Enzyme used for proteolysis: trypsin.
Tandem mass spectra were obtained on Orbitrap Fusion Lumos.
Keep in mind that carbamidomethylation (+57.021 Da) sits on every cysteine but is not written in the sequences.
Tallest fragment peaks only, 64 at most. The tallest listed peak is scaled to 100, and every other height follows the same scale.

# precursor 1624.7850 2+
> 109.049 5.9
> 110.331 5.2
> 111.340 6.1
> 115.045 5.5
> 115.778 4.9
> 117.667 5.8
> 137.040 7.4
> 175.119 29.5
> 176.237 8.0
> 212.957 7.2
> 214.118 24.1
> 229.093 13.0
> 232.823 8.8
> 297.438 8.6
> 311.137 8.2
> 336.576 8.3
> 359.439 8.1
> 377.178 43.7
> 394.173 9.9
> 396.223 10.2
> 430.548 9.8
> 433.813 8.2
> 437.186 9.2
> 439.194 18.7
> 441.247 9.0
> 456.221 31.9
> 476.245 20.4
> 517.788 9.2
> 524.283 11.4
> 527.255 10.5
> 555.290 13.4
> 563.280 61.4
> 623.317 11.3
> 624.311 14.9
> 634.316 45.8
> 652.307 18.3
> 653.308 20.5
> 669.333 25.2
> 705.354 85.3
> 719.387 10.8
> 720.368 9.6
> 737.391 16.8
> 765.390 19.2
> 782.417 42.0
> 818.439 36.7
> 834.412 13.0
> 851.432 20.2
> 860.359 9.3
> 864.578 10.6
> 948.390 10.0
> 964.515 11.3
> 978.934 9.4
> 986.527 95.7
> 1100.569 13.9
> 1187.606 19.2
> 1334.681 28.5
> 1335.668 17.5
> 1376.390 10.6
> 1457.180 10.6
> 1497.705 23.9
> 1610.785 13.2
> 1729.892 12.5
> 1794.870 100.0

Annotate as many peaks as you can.
175.119 (y1) | 377.178 (y3) | 476.245 (y4) | 563.280 (y5) | 634.316 (y6) | 705.354 (y7) | 818.439 (y8) | 986.527 (y10) | 1100.569 (y11) | 1187.606 (y12) | 1334.681 (y13) | 1497.705 (y14) | 1610.785 (y15) | 1794.870 (y17) | 214.118 (b3) | 441.247 (b6) | 555.290 (b7) | 669.333 (b8) | 782.417 (b9) | 652.307 (b8-NH3) | 765.390 (b9-NH3) | 851.432 (b10-H2O) | 964.515 (b11-H2O) | 229.093 (internal-NN) | 396.223 (internal-NPAL)

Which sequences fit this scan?
AAALGGNNISIIEDDPSLM[Dioxidation]FSNPALAASVSDR
ID confidence: good, 90%

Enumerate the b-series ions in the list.
b3, b6, b7, b8 and b9.

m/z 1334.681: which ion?
You are looking at y13 at m/z 1334.681, which corresponds to the last 13 residues (FSNPALAASVSDR), charge 1+.

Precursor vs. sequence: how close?
Calculated m/z 1624.7906 implies an error of -3.5 ppm.